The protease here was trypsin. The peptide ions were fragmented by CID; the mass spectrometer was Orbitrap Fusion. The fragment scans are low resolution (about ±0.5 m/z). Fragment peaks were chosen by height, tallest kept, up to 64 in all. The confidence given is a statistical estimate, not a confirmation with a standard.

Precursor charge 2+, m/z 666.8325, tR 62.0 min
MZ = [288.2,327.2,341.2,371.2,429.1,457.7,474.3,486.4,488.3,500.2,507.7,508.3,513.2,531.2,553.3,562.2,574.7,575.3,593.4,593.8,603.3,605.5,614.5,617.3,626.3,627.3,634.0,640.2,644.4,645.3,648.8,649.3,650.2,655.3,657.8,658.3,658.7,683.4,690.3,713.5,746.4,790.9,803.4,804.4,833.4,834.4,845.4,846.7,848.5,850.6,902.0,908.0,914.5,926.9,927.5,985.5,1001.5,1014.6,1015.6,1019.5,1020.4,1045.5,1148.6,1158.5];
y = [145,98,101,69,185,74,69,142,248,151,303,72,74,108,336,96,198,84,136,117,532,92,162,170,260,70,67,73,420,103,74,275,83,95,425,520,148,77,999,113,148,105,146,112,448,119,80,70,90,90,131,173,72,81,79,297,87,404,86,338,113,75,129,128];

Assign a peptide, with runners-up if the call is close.
#1 LAEGESEESLLR | 0.99

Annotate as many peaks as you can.
658.3 -> precursor-18(2+); 833.4 -> y7; 1019.5 -> y9; 488.3 -> y4; 617.3 -> y5; 500.2 -> b5; 746.4 -> y6; 288.2 -> y2; 1148.6 -> y10; 1158.5 -> b11; 834.4 -> y7+i; 1020.4 -> y9+i; 1001.5 -> y9-18; 845.4 -> b8; 1045.5 -> b10; 914.5 -> b9-18; 371.2 -> b4

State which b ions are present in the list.
b4, b5, b8, b10 and b11.

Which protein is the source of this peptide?
Phosphatidylinositol 3-kinase (AB1Y20_003170, A0AB34JDJ2), residues 182 to 193.

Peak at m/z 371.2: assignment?
The ion at m/z 371.2 is b4, corresponding to the first 4 residues (LAEG), charge 1+.